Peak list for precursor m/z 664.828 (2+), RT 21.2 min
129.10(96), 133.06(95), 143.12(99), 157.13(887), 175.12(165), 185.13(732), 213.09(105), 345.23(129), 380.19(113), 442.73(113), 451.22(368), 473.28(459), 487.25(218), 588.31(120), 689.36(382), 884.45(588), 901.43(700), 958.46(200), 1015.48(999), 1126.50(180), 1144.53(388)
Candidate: LAEGGPDTDQAVR
Posterior probability: 0.99
Lower-ranked matches: none close
PTMs: none
Chemical formula: C54H89N17O22
Calculated mass: 1327.6368 Da
Matched intensity: 81%
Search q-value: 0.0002
From protein: Protein FAM234A (FAM234A, A0A8I3RR37)
Protein positions: 654-666
Precursor neutral mass: 1327.641 Da
Stretches of unproven order: L1-A2, P6-D7, A11-V12
Labelled peaks: 157.13 [a2] | 175.12 [y1] | 185.13 [b2] | 213.09 [int. PD] | 345.23 [y3] | 451.22 [y8(2+)] | 473.28 [y4] | 588.31 [y5] | 689.36 [y6] | 901.43 [y8] | 958.46 [y9] | 1015.48 [y10] | 1126.50 [y11-18] | 1144.53 [y11]

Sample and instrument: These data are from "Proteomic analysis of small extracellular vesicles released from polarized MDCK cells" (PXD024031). The sample was obtained from Canis lupus familiaris. Sample details: strain: MDCK; material: small extracellular vesicles (100,000 g pellet) from conditioned medium; medium: culture medium without fetal bovine serum. Proteolysis: trypsin. Analysis was carried out on Q Exactive.